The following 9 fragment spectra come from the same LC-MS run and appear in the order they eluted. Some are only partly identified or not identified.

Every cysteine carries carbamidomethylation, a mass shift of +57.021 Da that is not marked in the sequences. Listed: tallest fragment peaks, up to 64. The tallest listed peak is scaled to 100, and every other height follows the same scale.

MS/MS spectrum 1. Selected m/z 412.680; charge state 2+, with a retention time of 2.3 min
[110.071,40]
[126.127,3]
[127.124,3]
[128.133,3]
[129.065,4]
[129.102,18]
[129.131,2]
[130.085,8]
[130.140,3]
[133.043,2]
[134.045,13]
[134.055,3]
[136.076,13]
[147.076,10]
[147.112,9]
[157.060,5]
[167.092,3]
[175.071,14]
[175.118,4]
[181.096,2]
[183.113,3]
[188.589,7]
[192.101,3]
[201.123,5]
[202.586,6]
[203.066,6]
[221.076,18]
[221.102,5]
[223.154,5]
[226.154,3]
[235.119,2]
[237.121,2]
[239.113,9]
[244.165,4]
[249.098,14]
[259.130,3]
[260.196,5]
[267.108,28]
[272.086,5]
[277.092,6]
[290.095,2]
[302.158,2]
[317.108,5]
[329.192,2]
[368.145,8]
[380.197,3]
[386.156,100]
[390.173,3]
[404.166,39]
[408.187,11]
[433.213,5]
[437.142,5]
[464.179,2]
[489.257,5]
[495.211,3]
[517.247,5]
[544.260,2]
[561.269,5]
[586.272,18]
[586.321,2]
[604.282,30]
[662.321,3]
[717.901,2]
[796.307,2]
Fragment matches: no ion series assigned
Best match: none found

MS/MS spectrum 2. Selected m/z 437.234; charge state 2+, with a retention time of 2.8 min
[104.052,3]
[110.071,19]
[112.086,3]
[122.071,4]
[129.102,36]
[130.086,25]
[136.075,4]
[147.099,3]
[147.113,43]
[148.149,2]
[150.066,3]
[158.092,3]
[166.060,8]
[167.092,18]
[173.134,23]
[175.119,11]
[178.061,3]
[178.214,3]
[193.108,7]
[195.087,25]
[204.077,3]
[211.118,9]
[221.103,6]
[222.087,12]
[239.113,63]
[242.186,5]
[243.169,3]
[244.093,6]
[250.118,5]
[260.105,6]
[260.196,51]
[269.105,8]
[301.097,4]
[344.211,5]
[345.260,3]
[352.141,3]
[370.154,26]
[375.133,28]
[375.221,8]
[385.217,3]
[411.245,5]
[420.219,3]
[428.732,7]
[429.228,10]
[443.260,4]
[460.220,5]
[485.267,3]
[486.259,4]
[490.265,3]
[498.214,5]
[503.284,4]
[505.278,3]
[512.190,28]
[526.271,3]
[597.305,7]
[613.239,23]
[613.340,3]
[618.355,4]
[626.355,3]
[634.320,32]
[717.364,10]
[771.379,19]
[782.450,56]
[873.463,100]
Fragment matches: no ion series assigned
Best match: unassigned

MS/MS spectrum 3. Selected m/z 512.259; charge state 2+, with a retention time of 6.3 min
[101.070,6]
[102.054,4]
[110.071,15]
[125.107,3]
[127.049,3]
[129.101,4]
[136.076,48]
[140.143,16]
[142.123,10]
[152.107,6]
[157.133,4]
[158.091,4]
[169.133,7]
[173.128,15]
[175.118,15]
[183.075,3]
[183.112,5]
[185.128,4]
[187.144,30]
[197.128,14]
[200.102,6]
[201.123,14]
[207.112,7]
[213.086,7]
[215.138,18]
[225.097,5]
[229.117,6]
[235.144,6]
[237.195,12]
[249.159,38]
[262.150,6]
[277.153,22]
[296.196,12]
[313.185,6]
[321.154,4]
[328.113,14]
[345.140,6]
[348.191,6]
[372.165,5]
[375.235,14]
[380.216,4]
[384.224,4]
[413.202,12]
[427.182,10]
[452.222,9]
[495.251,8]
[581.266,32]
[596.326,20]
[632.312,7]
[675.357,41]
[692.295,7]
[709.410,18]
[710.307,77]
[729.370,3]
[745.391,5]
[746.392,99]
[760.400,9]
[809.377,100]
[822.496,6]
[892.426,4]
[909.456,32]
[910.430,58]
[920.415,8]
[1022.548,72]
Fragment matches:
175.118 y1 +R
452.222 y3 +NY
581.266 y4 +E
710.307 y5 +E
809.377 y6 +V
910.430 y7 +T
215.138 b2 +LT
158.091 y1-NH3
321.154 y2-NH3
692.295 y5-H2O
197.128 b2-H2O
296.196 b3-H2O
187.144 a2
173.128 internal TV-CO
183.112 internal TV-H2O
201.123 internal TV
229.117 internal VE
102.054 imm E
136.076 imm Y
Best match: LTVEENYR
Confidence: 95%
Modified residues: none
Chemical formula: C44H70N12O16

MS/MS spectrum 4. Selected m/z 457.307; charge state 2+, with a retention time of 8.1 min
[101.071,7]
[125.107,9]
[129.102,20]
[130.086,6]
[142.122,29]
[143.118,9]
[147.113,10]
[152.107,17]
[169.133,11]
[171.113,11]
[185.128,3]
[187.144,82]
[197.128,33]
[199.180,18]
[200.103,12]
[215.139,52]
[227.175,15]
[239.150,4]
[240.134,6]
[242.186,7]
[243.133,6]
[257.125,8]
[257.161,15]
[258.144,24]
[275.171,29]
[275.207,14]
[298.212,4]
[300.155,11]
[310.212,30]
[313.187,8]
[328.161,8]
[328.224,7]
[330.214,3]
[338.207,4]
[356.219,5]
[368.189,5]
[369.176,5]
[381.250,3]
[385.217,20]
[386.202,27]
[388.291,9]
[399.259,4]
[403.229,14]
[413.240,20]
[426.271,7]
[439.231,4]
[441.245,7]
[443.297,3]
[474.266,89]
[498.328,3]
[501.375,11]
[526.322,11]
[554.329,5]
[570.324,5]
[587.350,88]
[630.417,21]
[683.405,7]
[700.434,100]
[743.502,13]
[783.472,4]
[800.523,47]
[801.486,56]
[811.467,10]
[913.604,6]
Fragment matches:
147.113 y1 +K
275.207 y2 +K
388.291 y3 +L
501.375 y4 +I
800.523 y7 +AEV
185.128 b2 +LA
413.240 b4 +EV
526.322 b5 +I
129.102 y1-H2O
130.086 y1-NH3
498.328 a5
913.604 p
Best match: LAEVILKK
Confidence: 85%
Modified residues: none
Chemical formula: C43H80N10O11
Probably co-isolated: LTLLAQQK [z=2] - b2 215.139, y2 275.171, b3 328.224, y3 403.229, y4 474.266, y5 587.350, y6 700.434, y7 801.486

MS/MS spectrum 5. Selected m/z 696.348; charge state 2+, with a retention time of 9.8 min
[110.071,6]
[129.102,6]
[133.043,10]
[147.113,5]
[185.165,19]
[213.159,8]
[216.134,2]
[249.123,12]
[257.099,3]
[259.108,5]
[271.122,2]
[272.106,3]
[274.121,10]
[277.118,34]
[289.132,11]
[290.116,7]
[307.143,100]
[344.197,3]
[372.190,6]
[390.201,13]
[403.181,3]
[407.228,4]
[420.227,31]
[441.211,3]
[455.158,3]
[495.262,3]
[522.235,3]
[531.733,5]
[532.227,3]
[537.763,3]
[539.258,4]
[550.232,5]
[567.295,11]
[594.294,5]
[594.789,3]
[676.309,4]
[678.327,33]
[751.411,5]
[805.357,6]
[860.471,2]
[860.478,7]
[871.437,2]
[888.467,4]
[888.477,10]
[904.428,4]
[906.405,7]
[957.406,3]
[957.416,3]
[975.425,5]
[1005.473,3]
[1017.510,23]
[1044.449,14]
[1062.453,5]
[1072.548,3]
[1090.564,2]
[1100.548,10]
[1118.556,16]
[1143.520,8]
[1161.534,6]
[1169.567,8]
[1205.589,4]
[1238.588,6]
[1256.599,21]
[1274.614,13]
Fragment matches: no ion series assigned
Best match: unknown

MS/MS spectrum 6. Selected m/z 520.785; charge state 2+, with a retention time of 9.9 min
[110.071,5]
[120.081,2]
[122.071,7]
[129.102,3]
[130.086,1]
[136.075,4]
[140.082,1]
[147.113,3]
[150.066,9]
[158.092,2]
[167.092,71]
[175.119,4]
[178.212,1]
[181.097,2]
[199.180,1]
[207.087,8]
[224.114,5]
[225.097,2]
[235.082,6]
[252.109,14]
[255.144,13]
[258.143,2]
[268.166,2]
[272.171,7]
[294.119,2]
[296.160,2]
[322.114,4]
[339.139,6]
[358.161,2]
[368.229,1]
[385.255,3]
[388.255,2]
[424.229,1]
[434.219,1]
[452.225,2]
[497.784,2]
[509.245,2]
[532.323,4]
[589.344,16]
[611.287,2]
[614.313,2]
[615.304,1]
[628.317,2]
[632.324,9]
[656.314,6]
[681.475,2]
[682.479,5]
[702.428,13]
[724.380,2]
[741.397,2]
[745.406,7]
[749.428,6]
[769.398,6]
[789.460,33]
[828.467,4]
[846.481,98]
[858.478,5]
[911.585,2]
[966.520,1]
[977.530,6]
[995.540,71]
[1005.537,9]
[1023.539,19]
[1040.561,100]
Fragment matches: no ion series assigned
Best match: not identified

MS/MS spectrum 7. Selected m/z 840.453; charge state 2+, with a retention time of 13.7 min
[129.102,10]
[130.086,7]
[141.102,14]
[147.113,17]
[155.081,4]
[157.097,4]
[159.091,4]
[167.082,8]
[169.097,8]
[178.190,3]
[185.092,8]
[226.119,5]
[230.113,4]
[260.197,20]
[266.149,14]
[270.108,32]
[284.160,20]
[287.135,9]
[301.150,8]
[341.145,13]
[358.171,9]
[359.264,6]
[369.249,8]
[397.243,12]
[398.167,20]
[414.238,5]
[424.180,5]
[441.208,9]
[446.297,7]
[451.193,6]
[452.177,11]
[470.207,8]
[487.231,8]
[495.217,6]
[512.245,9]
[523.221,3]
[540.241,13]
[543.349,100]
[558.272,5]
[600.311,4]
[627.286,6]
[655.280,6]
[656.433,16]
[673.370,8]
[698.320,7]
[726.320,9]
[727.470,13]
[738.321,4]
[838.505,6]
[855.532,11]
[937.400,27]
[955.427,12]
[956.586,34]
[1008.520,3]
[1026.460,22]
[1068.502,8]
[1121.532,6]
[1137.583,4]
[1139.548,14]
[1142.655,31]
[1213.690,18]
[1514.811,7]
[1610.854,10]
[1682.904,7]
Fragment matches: no ion series assigned
Best match: none found

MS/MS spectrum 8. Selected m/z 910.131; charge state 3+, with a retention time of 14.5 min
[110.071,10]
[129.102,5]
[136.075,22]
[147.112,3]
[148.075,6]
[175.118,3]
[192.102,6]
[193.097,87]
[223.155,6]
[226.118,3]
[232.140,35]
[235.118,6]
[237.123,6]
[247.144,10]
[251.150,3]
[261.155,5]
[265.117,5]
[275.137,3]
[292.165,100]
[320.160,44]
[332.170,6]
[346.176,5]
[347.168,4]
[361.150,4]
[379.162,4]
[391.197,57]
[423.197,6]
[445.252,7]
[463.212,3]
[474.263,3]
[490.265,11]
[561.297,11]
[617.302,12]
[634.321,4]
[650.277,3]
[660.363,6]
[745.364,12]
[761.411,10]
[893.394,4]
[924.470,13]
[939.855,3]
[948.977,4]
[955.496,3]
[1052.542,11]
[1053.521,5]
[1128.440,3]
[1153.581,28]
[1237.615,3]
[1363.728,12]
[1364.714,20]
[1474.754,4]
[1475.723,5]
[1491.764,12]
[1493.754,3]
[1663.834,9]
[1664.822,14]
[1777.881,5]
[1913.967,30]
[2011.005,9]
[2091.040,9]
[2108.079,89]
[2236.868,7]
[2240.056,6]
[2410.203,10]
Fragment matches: no ion series assigned
Best match: no peptide assigned

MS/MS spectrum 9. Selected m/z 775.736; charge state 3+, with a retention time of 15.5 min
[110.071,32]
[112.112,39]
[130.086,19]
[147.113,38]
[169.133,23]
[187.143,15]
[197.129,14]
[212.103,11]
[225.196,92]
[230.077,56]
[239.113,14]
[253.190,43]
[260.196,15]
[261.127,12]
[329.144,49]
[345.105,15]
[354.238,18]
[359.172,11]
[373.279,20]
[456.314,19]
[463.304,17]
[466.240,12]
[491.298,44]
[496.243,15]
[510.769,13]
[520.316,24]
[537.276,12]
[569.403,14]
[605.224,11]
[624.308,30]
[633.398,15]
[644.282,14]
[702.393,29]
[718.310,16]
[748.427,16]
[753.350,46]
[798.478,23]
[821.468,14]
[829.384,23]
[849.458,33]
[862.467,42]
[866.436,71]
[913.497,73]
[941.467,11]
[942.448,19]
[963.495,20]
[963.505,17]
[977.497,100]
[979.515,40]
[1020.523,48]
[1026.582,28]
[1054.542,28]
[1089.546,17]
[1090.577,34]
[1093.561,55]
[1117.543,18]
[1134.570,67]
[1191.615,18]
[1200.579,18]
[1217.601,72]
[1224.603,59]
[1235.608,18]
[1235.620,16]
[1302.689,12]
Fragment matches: no ion series assigned
Best match: not identified

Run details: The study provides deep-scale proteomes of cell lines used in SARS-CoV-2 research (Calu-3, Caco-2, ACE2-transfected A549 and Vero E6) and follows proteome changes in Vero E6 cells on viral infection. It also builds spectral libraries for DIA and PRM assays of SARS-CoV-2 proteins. The peptides result from digestion with trypsin. Mass spectrometer: Orbitrap Fusion Lumos.